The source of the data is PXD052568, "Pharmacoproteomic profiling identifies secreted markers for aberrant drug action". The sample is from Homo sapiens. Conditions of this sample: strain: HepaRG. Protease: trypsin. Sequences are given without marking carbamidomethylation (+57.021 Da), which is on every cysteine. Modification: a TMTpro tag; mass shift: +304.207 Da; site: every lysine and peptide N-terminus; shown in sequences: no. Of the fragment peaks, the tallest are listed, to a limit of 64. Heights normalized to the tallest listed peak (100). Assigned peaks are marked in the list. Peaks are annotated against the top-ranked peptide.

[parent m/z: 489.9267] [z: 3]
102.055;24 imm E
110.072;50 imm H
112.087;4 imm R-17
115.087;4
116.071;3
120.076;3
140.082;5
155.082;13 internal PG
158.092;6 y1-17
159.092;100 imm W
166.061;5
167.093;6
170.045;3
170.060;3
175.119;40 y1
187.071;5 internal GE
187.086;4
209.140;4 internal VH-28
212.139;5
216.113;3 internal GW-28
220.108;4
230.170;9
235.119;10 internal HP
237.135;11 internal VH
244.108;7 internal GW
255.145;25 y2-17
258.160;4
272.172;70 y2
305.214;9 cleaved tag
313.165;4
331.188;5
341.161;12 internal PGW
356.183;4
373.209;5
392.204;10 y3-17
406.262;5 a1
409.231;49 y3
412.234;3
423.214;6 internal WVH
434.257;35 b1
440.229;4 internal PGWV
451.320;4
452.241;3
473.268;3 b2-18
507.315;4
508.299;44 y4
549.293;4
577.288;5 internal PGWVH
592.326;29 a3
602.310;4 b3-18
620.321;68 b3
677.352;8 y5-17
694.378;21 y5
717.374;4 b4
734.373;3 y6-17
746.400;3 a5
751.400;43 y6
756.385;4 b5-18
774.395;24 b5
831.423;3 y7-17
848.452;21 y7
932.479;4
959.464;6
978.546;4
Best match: EGEPGWVHPR (prob. 0.99)
Modified residues: only the fixed ones
Chemical formula: C60[13C]7H99N17[15N]2O18
Calculated mass: 1466.7591 Da
Mass error: -0.6 ppm
Matched intensity: 88%
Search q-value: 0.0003
Protein: Galactosylgalactosylxylosylprotein 3-beta-glucuronosyltransferase 3 (B3GAT3, O94766)
Location: 147-156
Order not shown by the fragments: G2-E3